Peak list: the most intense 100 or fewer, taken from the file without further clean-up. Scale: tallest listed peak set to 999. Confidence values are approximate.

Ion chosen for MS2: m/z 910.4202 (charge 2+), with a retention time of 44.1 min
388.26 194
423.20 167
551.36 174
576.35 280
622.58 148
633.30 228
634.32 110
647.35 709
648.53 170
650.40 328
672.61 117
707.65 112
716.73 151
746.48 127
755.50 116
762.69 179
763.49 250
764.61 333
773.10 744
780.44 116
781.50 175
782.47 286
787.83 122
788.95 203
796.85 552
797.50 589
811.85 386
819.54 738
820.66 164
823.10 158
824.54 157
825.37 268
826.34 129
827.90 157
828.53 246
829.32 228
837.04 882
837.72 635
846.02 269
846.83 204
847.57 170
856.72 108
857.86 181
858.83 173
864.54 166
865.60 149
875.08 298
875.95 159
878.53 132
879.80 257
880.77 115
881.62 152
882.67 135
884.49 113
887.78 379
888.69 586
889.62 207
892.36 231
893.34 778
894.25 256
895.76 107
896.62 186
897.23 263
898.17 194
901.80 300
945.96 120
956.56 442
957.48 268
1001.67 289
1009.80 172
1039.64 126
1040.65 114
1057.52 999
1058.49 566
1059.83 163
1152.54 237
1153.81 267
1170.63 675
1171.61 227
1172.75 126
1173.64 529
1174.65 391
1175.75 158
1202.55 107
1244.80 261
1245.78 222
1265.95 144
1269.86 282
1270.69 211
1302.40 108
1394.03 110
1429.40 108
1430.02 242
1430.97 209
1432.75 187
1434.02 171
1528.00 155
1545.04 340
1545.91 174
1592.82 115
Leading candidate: NIC(+57.02)YVITHGDAK(+57.02)DQE, 0.75; or NIC(+57.02)YVITHGDAKD(+57.02)QE, 0.10
The doubt is over which residue is modified.
Fragment assignments, assuming the first: 576.35 y4, 647.35 y5, 819.54 y7, 956.56 y8, 1057.52 y9, 1170.63 y10, 1269.86 y11, 1432.75 y12, 1592.82 y13, 796.85 y13^2+, 388.26 b3, 551.36 b4, 650.40 b5, 763.49 b6, 864.54 b7, 1001.67 b8, 1173.64 b10, 1244.80 b11, 1545.04 b13, 773.10 b13^2+, 837.04 b14^2+, 633.30 b5-17, 746.48 b6-17, 847.57 b7-17, 901.80 parent-18^2+, 634.32 b5-17 13C, 648.53 y5 13C, 820.66 y7 13C, 957.48 y8 13C, 1058.49 y9 13C, 1171.61 y10 13C, 1174.65 b10 13C, 1245.78 b11 13C, 1270.69 y11 13C, 1545.91 b13 13C

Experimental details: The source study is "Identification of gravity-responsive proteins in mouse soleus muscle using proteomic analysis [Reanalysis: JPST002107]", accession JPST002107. Sample species: Mus musculus. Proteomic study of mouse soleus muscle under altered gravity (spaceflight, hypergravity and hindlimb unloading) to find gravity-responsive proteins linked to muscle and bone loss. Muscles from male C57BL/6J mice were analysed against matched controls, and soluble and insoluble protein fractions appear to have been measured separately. Proteins were subjected to digestion with trypsin. The peptide ions were fragmented by CID; the mass spectrometer was LTQ Orbitrap Elite. Low-resolution MS/MS; allow 0.5 m/z on fragment masses.